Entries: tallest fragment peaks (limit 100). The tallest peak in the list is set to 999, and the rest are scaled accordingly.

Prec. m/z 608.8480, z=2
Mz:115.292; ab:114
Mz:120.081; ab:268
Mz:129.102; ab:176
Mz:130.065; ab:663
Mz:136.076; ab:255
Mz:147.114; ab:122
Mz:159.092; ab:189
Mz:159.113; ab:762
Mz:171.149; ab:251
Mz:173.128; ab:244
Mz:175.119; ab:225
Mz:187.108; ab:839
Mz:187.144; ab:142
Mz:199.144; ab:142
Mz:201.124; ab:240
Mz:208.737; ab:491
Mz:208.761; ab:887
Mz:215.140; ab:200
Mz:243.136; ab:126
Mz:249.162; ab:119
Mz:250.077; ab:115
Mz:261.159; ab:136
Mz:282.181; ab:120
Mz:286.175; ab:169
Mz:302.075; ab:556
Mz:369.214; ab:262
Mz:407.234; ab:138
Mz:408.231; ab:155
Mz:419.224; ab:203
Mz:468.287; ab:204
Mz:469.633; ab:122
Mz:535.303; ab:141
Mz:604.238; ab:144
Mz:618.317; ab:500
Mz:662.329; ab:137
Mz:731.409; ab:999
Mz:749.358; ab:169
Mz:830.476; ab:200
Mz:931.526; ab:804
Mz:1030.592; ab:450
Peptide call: SVVTVLNESLR (confidence 99%)
Modifications: none; Elemental formula: C52H93N15O18; Theoretical neutral mass: 1215.6823 Da; Mass error: -0.7 ppm; Intensity explained: 52%; Bonds covered: 6 of 10; From protein: Arginine--tRNA ligase (argS, A0A3S6QN44); Organism: Liquorilactobacillus hordei; Observed mass: 1215.681 Da; Residues whose order the peaks leave open: S1-V2, N7-L10
Fragment annotation: 159.113: a2, 171.149: int(VV-CO), 173.128: int(VT-CO), 175.119: y1, 187.108: b2, 199.144: int(VV), 201.124: int(VT), 286.175: b3, 369.214: b4-H2O, 468.287: b5-H2O, 618.317: y5, 731.409: y6, 830.476: y7, 931.526: y8, 1030.592: y9

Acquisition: Digestion was done with trypsin. Mass spectrometer Q Exactive HF, fragmentation HCD.